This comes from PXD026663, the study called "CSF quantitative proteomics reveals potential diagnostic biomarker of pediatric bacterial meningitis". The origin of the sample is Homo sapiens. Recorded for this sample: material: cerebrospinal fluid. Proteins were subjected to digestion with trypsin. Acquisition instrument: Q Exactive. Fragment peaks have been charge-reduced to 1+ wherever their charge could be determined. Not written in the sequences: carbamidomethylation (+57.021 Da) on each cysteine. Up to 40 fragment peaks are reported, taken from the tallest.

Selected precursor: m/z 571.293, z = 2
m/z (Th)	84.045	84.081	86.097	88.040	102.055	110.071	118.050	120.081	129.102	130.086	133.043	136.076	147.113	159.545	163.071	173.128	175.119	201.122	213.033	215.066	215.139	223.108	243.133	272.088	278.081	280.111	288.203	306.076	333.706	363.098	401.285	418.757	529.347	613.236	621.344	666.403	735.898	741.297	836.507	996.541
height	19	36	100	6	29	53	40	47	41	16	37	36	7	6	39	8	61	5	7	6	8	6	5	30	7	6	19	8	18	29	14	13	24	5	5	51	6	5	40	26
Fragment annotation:
- immonium L/I, 86.097
- immonium D, 88.040
- immonium H, 110.071
- immonium C(cam), 133.043
- a2, 173.128
- y1, 175.119
- b2, 201.122
- y2, 288.203
- y6^2+, 333.706
- y5, 529.347
- b5, 613.236
- y6, 666.403
Rank 1: TVDCHGLALR
Probability correct: 0.98
Other possibilities: nothing close
Formula: C47H80N16O15S
Theoretical neutral mass: 1140.5710 Da
Share of listed intensity explained: 42%
Bond coverage: 5 of 9
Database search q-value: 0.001
From protein: Slit homolog 2 protein (SLIT2, O94813)
Species: Homo sapiens
Precursor neutral mass: 1140.571 Da
Specificity: one end was not made by the enzyme